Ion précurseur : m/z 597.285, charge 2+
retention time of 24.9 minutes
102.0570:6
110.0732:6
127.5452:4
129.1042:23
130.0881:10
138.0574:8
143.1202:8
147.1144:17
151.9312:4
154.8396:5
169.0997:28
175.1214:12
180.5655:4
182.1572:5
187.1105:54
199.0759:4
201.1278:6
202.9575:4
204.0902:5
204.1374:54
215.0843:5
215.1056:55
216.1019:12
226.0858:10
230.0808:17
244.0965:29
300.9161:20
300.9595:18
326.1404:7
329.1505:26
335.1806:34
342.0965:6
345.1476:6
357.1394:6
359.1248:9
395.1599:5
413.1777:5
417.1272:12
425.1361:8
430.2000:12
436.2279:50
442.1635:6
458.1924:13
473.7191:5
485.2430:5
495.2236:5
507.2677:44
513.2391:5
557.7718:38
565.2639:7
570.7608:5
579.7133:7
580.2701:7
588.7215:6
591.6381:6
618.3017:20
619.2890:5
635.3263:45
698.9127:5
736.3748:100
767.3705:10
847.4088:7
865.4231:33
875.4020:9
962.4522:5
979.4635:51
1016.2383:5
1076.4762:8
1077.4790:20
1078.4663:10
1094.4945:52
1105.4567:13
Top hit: VDNETQATMGK
Conf.: firm
Mods: none; Theoretical neutral mass: 1192.5394 Da; Matched intensity: 68%; Bonds covered: 10 of 10; Protein's organism: Carnobacterium maltaromaticum; Observed mass: 1192.555 Da
Annotated peaks:
| m/z | ion |
|---|---|
| 147.1144 | y1 |
| 204.1374 | y2 |
| 335.1806 | y3 |
| 436.2279 | y4 |
| 507.2677 | y5 |
| 635.3263 | y6 |
| 736.3748 | y7 |
| 865.4231 | y8 |
| 979.4635 | y9 |
| 1094.4945 | y10 |
| 215.1056 | b2 |
| 329.1505 | b3 |
| 458.1924 | b4 |
| 129.1042 | y1-H2O |
| 130.0881 | y1-NH3 |
| 618.3017 | y6-NH3 |
| 847.4088 | y8-H2O |
| 1076.4762 | y10-H2O |
| 187.1105 | a2 |
| 430.2000 | a4 |
| 216.1019 | int NE-CO |
| 226.0858 | int NE-H2O |
| 230.0808 | int DN |
| 244.0965 | int NE |
| 345.1476 | int NET |
| 359.1248 | int DNE |
| 102.0570 | imm E |

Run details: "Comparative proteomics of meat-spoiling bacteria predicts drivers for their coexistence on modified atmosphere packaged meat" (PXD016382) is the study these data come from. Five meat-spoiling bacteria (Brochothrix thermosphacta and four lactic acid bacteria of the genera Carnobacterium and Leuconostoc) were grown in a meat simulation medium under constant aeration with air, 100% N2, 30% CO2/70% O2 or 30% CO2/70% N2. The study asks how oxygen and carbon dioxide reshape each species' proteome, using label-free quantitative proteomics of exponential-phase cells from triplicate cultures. Experimental condition: material: bacterial cells; medium: meat simulation medium; time: exponential growth phase. Protein cleavage by trypsin. Setup: Q Exactive HF-X, HCD.